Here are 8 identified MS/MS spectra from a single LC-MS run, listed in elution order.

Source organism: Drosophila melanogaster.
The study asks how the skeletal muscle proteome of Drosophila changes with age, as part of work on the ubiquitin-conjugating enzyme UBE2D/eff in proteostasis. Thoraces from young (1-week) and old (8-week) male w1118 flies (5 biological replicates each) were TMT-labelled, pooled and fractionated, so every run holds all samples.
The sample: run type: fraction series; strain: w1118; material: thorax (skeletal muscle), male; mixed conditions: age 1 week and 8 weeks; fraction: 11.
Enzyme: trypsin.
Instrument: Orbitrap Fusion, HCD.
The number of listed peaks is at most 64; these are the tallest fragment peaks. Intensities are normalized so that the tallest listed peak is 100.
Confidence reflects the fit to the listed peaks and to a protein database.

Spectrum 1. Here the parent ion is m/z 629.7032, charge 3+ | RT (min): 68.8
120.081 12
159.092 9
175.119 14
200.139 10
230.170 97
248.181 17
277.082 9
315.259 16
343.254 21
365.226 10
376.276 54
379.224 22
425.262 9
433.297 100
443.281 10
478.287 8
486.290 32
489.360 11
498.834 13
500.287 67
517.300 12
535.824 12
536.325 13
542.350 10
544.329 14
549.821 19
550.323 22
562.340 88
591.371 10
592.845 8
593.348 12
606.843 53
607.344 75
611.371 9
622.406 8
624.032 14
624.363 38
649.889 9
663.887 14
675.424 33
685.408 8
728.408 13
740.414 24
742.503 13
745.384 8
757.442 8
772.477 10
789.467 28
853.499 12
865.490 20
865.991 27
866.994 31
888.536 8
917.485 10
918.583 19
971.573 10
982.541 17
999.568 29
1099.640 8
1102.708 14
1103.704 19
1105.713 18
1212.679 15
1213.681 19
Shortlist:
1) [TMT6plex]-ERLELEVNLEGK[TMT6plex] (almost certain, 98%)
Peak assignments:
120.081 12 ?
159.092 9 ?
175.119 14 ?
200.139 10 ?
230.170 97 tag ion
248.181 17 ?
277.082 9 ?
315.259 16 ?
343.254 21 ?
365.226 10 ?
376.276 54 y1
379.224 22 b4 2+
425.262 9 ?
433.297 100 y2
443.281 10 ?
478.287 8 ?
486.290 32 ?
489.360 11 ?
498.834 13 ?
500.287 67 b6 2+
517.300 12 ?
535.824 12 ?
536.325 13 ?
542.350 10 ?
544.329 14 y3-H2O
549.821 19 b7 2+
550.323 22 b7 2+ M+1
562.340 88 y3
591.371 10 ?
592.845 8 ?
593.348 12 ?
606.843 53 b8 2+
607.344 75 b8 2+ M+1
611.371 9 b3-NH3
622.406 8 ?
624.032 14 p-NH3 3+
624.363 38 ?
649.889 9 ?
663.887 14 ?
675.424 33 y4
685.408 8 ?
728.408 13 ?
740.414 24 b4-NH3
742.503 13 ?
745.384 8 ?
757.442 8 b4
772.477 10 ?
789.467 28 y5
853.499 12 b5-NH3
865.490 20 ?
865.991 27 ?
866.994 31 ?
888.536 8 y6
917.485 10 ?
918.583 19 ?
971.573 10 a6
982.541 17 b6-NH3
999.568 29 b6
1099.640 8 ?
1102.708 14 ?
1103.704 19 ?
1105.713 18 ?
1212.679 15 b8
1213.681 19 b8 M+1

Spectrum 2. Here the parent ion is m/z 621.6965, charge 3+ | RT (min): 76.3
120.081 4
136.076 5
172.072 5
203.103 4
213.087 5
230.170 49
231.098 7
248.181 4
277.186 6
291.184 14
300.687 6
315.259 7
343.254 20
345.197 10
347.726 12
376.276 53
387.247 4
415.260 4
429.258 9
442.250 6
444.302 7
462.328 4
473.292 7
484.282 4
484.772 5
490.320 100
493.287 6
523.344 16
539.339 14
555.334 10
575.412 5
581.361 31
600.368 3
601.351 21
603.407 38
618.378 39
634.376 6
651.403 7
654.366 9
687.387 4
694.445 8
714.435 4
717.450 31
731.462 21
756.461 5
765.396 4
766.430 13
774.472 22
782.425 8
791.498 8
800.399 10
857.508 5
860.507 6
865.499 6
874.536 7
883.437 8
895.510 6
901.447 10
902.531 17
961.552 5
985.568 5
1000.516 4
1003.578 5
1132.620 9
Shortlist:
1) [TMT6plex]-LFLNGQTELQNK[TMT6plex] (almost certain, 99%)
Peak assignments:
120.081 4 imm(F)
136.076 5 ?
172.072 5 internal-NG
203.103 4 internal-TE-CO
213.087 5 internal-TE-H2O
230.170 49 tag ion
231.098 7 internal-TE
248.181 4 ?
277.186 6 ?
291.184 14 ?
300.687 6 ?
315.259 7 a1
343.254 20 b1
345.197 10 ?
347.726 12 ?
376.276 53 y1
387.247 4 ?
415.260 4 ?
429.258 9 ?
442.250 6 ?
444.302 7 ?
462.328 4 a2
473.292 7 y2-NH3
484.282 4 ?
484.772 5 ?
490.320 100 b2
493.287 6 ?
523.344 16 ?
539.339 14 ?
555.334 10 ?
575.412 5 a3
581.361 31 ?
600.368 3 y3-H2O
601.351 21 y3-NH3
603.407 38 b3
618.378 39 y3
634.376 6 ?
651.403 7 ?
654.366 9 ?
687.387 4 y10 2+
694.445 8 ?
714.435 4 y4-NH3
717.450 31 b4
731.462 21 y4
756.461 5 b5-H2O
765.396 4 ?
766.430 13 ?
774.472 22 b5
782.425 8 ?
791.498 8 ?
800.399 10 ?
857.508 5 ?
860.507 6 y5
865.499 6 ?
874.536 7 a6
883.437 8 ?
895.510 6 ?
901.447 10 ?
902.531 17 b6
961.552 5 y6
985.568 5 b7-H2O
1000.516 4 ?
1003.578 5 b7
1132.620 9 b8

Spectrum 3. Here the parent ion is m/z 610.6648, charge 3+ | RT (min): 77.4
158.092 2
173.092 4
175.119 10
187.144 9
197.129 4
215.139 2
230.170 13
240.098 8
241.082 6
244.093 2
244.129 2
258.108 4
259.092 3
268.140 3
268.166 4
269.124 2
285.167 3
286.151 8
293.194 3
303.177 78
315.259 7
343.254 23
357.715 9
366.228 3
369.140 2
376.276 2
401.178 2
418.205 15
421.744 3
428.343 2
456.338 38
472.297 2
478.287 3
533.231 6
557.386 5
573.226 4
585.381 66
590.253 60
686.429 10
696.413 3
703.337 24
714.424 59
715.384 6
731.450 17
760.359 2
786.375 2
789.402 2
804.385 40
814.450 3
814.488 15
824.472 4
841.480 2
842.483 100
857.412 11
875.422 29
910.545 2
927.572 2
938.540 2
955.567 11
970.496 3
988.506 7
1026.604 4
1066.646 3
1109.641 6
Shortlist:
1) [TMT6plex]-IIEEQLATLGDDQR (almost certain, 99%)
Peak assignments:
158.092 2 y1-NH3
173.092 4 internal-AT
175.119 10 y1
187.144 9 internal-TL-CO
197.129 4 internal-TL-H2O
215.139 2 internal-TL
230.170 13 tag ion
240.098 8 internal-EQ-H2O
241.082 6 internal-EE-H2O
244.093 2 internal-DQ
244.129 2 ?
258.108 4 internal-EQ
259.092 3 internal-EE
268.140 3 ?
268.166 4 ?
269.124 2 ?
285.167 3 y2-H2O
286.151 8 y2-NH3
293.194 3 ?
303.177 78 y2
315.259 7 a1
343.254 23 b1
357.715 9 ?
366.228 3 ?
369.140 2 ?
376.276 2 ?
401.178 2 y3-NH3
418.205 15 y3
421.744 3 ?
428.343 2 a2
456.338 38 b2
472.297 2 ?
478.287 3 ?
533.231 6 y4
557.386 5 a3
573.226 4 y5-NH3
585.381 66 b3
590.253 60 y5
686.429 10 a4
696.413 3 b4-H2O
703.337 24 y6
714.424 59 b4
715.384 6 ?
731.450 17 ?
760.359 2 ?
786.375 2 y7-H2O
789.402 2 ?
804.385 40 y7
814.450 3 ?
814.488 15 a5
824.472 4 b5-H2O
841.480 2 ?
842.483 100 b5
857.412 11 y8-H2O
875.422 29 y8
910.545 2 ?
927.572 2 a6
938.540 2 b6-NH3
955.567 11 b6
970.496 3 y9-H2O
988.506 7 y9
1026.604 4 b7
1066.646 3 ?
1109.641 6 b8-H2O

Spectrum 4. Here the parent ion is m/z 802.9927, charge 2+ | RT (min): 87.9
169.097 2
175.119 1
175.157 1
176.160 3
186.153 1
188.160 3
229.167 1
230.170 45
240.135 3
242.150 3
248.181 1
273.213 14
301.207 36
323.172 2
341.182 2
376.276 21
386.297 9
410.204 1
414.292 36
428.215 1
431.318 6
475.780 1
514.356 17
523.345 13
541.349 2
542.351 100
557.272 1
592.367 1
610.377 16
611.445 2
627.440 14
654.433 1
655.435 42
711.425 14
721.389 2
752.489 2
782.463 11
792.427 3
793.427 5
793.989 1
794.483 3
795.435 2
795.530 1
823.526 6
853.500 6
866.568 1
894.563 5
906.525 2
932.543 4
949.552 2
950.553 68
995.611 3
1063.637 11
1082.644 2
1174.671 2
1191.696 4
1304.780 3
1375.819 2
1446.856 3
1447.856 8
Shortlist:
1) [TMT6plex]-ALQLPAATSFK[TMT6plex] (almost certain, 99%)
Peak assignments:
169.097 2 internal-PA
175.119 1 ?
175.157 1 ?
176.160 3 ?
186.153 1 ?
188.160 3 ?
229.167 1 ?
230.170 45 tag ion
240.135 3 internal-PAA
242.150 3 internal-LQ
248.181 1 ?
273.213 14 a1
301.207 36 b1
323.172 2 ?
341.182 2 internal-PAAT
376.276 21 y1
386.297 9 a2
410.204 1 ?
414.292 36 b2
428.215 1 internal-PAATS
431.318 6 ?
475.780 1 y7 2+
514.356 17 a3
523.345 13 y2
541.349 2 ?
542.351 100 b3
557.272 1 ?
592.367 1 y3-H2O
610.377 16 y3
611.445 2 ?
627.440 14 a4
654.433 1 ?
655.435 42 b4
711.425 14 y4
721.389 2 ?
752.489 2 b5
782.463 11 y5
792.427 3 ?
793.427 5 ?
793.989 1 p-H2O 2+
794.483 3 p-NH3 2+
795.435 2 ?
795.530 1 a6
823.526 6 b6
853.500 6 y6
866.568 1 a7
894.563 5 b7
906.525 2 ?
932.543 4 y7-H2O
949.552 2 ?
950.553 68 y7
995.611 3 b8
1063.637 11 y8
1082.644 2 b9
1174.671 2 y9-NH3
1191.696 4 y9
1304.780 3 y10
1375.819 2 ?
1446.856 3 ?
1447.856 8 ?

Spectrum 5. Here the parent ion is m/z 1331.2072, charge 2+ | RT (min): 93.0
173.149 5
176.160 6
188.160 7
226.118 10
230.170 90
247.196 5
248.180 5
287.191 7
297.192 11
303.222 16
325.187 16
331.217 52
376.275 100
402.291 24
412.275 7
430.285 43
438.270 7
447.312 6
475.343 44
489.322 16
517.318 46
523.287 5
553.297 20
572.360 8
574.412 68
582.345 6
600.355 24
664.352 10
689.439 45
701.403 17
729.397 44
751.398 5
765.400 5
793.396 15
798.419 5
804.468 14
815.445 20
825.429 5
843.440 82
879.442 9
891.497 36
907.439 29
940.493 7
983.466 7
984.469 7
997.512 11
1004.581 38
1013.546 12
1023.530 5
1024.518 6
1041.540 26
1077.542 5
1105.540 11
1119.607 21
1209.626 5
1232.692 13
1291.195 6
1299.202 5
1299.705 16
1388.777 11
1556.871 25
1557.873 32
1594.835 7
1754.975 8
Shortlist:
1) [TMT6plex]-TVSM[Oxidation]ENPTPAGVIDISDDVVK[TMT6plex] (almost certain, 99%)
Peak assignments:
173.149 5 ?
176.160 6 ?
188.160 7 ?
226.118 10 internal-PAG
230.170 90 tag ion
247.196 5 ?
248.180 5 ?
287.191 7 ?
297.192 11 ?
303.222 16 a1
325.187 16 internal-PAGV
331.217 52 b1
376.275 100 y1
402.291 24 a2
412.275 7 b2-H2O
430.285 43 b2
438.270 7 internal-PAGVI
447.312 6 ?
475.343 44 y2
489.322 16 a3
517.318 46 b3
523.287 5 internal-PTPAGV
553.297 20 internal-PAGVID
572.360 8 ?
574.412 68 y3
582.345 6 ?
600.355 24 b4-CH4SO
664.352 10 b4
689.439 45 y4
701.403 17 ?
729.397 44 b5-CH4SO
751.398 5 ?
765.400 5 a5
793.396 15 b5
798.419 5 ?
804.468 14 y5
815.445 20 ?
825.429 5 ?
843.440 82 b6-CH4SO
879.442 9 a6
891.497 36 y6
907.439 29 b6
940.493 7 b7-CH4SO
983.466 7 ?
984.469 7 ?
997.512 11 ?
1004.581 38 y7
1013.546 12 ?
1023.530 5 ?
1024.518 6 ?
1041.540 26 b8-CH4SO
1077.542 5 a8
1105.540 11 b8
1119.607 21 y8
1209.626 5 b10-CH4SO
1232.692 13 y9
1291.195 6 ?
1299.202 5 p-CH4SO 2+
1299.705 16 ?
1388.777 11 y11
1556.871 25 y13
1557.873 32 y13 M+1
1594.835 7 ?
1754.975 8 y15

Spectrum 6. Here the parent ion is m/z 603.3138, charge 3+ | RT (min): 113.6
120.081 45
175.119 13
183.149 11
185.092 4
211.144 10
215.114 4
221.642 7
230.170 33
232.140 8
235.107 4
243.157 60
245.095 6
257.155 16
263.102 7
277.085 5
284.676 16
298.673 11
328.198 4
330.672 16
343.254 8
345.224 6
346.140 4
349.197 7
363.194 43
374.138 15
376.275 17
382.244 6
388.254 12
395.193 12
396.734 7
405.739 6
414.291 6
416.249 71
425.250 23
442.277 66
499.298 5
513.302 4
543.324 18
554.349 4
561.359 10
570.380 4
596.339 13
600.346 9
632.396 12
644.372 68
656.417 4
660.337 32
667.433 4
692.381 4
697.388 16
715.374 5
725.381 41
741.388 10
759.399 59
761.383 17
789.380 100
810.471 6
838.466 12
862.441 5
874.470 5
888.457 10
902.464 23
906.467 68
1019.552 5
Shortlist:
1) [TMT6plex]-WPM[Oxidation]ELFDTTPLGR (almost certain, 99%)
Peak assignments:
120.081 45 imm(F)
175.119 13 y1
183.149 11 internal-PL-CO
185.092 4 ?
211.144 10 internal-PL
215.114 4 y2-NH3
221.642 7 y4 2+
230.170 33 tag ion
232.140 8 y2
235.107 4 internal-FD-CO
243.157 60 ?
245.095 6 internal-PM[Oxidation]
257.155 16 ?
263.102 7 internal-FD
277.085 5 internal-M[Oxidation]E
284.676 16 ?
298.673 11 ?
328.198 4 y3-NH3
330.672 16 ?
343.254 8 ?
345.224 6 y3
346.140 4 ?
349.197 7 ?
363.194 43 ?
374.138 15 internal-PM[Oxidation]E
376.275 17 ?
382.244 6 ?
388.254 12 a1
395.193 12 ?
396.734 7 ?
405.739 6 ?
414.291 6 ?
416.249 71 b1
425.250 23 y4-NH3
442.277 66 y4
499.298 5 ?
513.302 4 b2
543.324 18 y5
554.349 4 ?
561.359 10 ?
570.380 4 ?
596.339 13 b3-CH4SO
600.346 9 ?
632.396 12 ?
644.372 68 y6
656.417 4 ?
660.337 32 b3
667.433 4 ?
692.381 4 ?
697.388 16 ?
715.374 5 ?
725.381 41 b4-CH4SO
741.388 10 y7-H2O
759.399 59 y7
761.383 17 a4
789.380 100 b4
810.471 6 ?
838.466 12 b5-CH4SO
862.441 5 ?
874.470 5 a5
888.457 10 y8-H2O
902.464 23 b5
906.467 68 y8
1019.552 5 y9

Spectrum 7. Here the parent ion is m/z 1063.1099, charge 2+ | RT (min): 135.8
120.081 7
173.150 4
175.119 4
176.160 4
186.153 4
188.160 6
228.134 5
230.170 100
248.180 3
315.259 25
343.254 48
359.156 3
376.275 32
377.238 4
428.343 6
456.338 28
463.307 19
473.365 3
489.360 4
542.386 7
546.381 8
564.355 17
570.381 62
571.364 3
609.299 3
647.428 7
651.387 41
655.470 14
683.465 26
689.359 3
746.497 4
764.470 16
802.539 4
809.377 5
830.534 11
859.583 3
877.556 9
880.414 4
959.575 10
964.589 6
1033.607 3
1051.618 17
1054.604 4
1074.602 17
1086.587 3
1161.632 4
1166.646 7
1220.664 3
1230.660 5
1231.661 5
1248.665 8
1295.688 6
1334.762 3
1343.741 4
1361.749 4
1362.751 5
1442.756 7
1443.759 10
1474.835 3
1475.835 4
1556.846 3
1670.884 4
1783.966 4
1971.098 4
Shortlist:
1) [TMT6plex]-LLNIFEDSSLISTSK[TMT6plex] (almost certain, 99%)
Peak assignments:
120.081 7 imm(F)
173.150 4 ?
175.119 4 ?
176.160 4 ?
186.153 4 ?
188.160 6 ?
228.134 5 internal-LN
230.170 100 tag ion
248.180 3 ?
315.259 25 a1
343.254 48 b1
359.156 3 ?
376.275 32 y1
377.238 4 ?
428.343 6 a2
456.338 28 b2
463.307 19 y2
473.365 3 ?
489.360 4 ?
542.386 7 a3
546.381 8 ?
564.355 17 y3
570.381 62 b3
571.364 3 ?
609.299 3 ?
647.428 7 ?
651.387 41 y4
655.470 14 a4
683.465 26 b4
689.359 3 ?
746.497 4 ?
764.470 16 y5
802.539 4 a5
809.377 5 ?
830.534 11 b5
859.583 3 ?
877.556 9 y6
880.414 4 ?
959.575 10 b6
964.589 6 y7
1033.607 3 y8-H2O
1051.618 17 y8
1054.604 4 p-NH3 2+
1074.602 17 b7
1086.587 3 ?
1161.632 4 b8
1166.646 7 y9
1220.664 3 a9
1230.660 5 b9-H2O
1231.661 5 b9-H2O M+1
1248.665 8 b9
1295.688 6 y10
1334.762 3 ?
1343.741 4 b10-H2O
1361.749 4 b10
1362.751 5 b10 M+1
1442.756 7 y11
1443.759 10 y11 M+1
1474.835 3 b11
1475.835 4 b11 M+1
1556.846 3 ?
1670.884 4 ?
1783.966 4 ?
1971.098 4 ?

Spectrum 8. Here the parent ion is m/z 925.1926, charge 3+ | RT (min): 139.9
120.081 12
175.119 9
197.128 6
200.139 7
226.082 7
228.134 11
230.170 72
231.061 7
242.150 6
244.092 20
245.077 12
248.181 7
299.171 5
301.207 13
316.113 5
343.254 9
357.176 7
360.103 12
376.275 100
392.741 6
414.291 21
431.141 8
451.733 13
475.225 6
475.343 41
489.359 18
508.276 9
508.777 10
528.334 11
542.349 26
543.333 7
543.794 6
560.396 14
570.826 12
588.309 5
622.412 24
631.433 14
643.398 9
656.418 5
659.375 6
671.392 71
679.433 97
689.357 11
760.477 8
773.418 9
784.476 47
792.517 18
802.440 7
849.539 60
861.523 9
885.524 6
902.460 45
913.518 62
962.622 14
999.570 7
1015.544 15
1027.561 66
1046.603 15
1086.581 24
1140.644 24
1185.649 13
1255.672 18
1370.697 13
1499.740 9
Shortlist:
1) [TMT6plex]-LANMNEIAVQLTSLGQTEAALK[TMT6plex] (almost certain, 99%)
Peak assignments:
120.081 12 ?
175.119 9 ?
197.128 6 ?
200.139 7 ?
226.082 7 ?
228.134 11 ?
230.170 72 tag ion
231.061 7 ?
242.150 6 ?
244.092 20 ?
245.077 12 ?
248.181 7 ?
299.171 5 internal-AVQ
301.207 13 ?
316.113 5 ?
343.254 9 b1
357.176 7 internal-NEI
360.103 12 ?
376.275 100 y1
392.741 6 ?
414.291 21 b2
431.141 8 ?
451.733 13 ?
475.225 6 ?
475.343 41 ?
489.359 18 y2
508.276 9 ?
508.777 10 ?
528.334 11 b3
542.349 26 ?
543.333 7 ?
543.794 6 ?
560.396 14 y3
570.826 12 ?
588.309 5 ?
622.412 24 ?
631.433 14 y4
643.398 9 ?
656.418 5 ?
659.375 6 b4
671.392 71 ?
679.433 97 ?
689.357 11 ?
760.477 8 y5
773.418 9 b5
784.476 47 ?
792.517 18 ?
802.440 7 ?
849.539 60 ?
861.523 9 y6
885.524 6 ?
902.460 45 b6
913.518 62 ?
962.622 14 ?
999.570 7 ?
1015.544 15 b7
1027.561 66 ?
1046.603 15 y8
1086.581 24 b8
1140.644 24 ?
1185.649 13 b9
1255.672 18 ?
1370.697 13 ?
1499.740 9 ?
Likely co-fragmented peptide: [TMT6plex]-ALQELENIDDEADQLGIGFVK[TMT6plex], charge 3, m/z 925.83; its peaks: y2 475.343, b3 542.349, y3 622.412, b4 671.392, y4 679.433, b5 784.476, y5 792.517, y6 849.539, b6 913.518, y7 962.622, b7 1027.561, b8 1140.644, b9 1255.672, b10 1370.697, b11 1499.740